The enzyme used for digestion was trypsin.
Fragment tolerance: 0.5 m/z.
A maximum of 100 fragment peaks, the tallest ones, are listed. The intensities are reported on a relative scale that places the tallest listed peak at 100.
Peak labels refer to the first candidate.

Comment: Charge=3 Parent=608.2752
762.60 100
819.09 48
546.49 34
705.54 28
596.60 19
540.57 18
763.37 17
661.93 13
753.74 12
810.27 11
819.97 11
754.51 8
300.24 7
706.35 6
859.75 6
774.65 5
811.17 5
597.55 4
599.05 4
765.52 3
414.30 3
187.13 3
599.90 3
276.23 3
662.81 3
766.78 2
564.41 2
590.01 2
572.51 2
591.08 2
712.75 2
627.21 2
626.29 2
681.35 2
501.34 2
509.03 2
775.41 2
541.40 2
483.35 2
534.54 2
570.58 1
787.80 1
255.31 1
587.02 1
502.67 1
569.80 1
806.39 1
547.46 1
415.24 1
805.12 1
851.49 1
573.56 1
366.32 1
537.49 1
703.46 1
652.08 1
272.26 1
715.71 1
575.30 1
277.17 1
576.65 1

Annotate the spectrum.
276.23 (y2 +EK), 661.93 (y11^2+), 705.54 (y12^2+ +S), 762.60 (y13^2+ +N), 819.09 (y14^2+ +L), 187.13 (b2 +DA), 300.24 (b3 +L), 414.30 (b4 +N), 572.51 (b6 +SA), 774.65 (b14^2+), 540.57 (y14-18^3+), 765.52 (b14-18^2+), 546.49 (y14^3+ or b10^2+), 753.74 (y13-18^2+ or y13-17^2+), 810.27 (y14-18^2+ or y14-17^2+)

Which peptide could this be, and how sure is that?
#1 DALNSAM(ox)DEELARDEK - 99%

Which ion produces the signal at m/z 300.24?
The signal at m/z 300.24 is annotated b3: the first 3 residues (DAL), charge 1+.